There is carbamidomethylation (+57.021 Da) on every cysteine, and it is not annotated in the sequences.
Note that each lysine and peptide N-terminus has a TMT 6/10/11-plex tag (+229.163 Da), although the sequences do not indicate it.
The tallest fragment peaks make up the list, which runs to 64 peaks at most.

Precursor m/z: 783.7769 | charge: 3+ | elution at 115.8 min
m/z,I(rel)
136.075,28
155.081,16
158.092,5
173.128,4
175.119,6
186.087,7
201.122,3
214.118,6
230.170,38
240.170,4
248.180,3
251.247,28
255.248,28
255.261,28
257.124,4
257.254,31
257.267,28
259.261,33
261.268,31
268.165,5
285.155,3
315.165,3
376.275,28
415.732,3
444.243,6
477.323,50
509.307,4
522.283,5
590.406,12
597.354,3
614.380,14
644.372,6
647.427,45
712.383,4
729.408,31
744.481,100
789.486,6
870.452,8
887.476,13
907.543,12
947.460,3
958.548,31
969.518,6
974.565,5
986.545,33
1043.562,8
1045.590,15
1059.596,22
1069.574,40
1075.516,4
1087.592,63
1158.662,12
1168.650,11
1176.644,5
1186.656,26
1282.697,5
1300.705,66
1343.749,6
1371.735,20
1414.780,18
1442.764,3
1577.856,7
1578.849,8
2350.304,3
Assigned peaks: Y immonium (136.075); PG internal (155.081); NA-CO internal (158.092); VT-CO internal (173.128); NA internal (186.087); VT internal (201.122); VN internal (214.118); cleaved tag (230.170); NAA internal (257.124); PGI internal (268.165); VNA internal (285.155); TVN internal (315.165); y1 (376.275); b5++ (415.732); b6++ (444.243); y2 (477.323); y3 (590.406); b3-NH3 (597.354); b3 (614.380); y4 (647.427); b4-NH3 (712.383); b4 (729.408); y5 (744.481); b6-NH3 (870.452); b6 (887.476); y6 (907.543); a7 (958.548); b7-NH3 (969.518); b7 (986.545); a8 (1059.596); b8-H2O (1069.574); b8 (1087.592); a9 (1158.662); b9-H2O (1168.650); b9 (1186.656); b10-H2O (1282.697); b10 (1300.705); a11 (1343.749); b11 (1371.735); a12 (1414.780); b12 (1442.764)
Leading candidate: RLDDTGVTVNAAYPGITK - 0.99
PTMs: only the fixed ones
Monoisotopic mass: 2348.3106 Da
Precursor error: -0.7 ppm
Bonds covered: 15 of 17
Observed mass: 2348.309 Da
Order not fixed by the main ion series: R1-D3

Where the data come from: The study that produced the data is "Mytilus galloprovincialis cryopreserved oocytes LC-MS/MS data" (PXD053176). Origin (species): Mytilus galloprovincialis. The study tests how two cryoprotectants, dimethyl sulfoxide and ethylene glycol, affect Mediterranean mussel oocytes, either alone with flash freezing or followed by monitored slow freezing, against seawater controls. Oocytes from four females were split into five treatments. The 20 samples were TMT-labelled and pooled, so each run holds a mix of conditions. Sample conditions: material: oocytes; multiplexed conditions: seawater control, DMSO 1.5 M, ethylene glycol 1.5 M, each cryoprotectant with flash freezing or monitored slow freezing; fraction: 5. Peptides were produced with trypsin as the protease. The instrument in this experiment was LTQ Orbitrap Elite.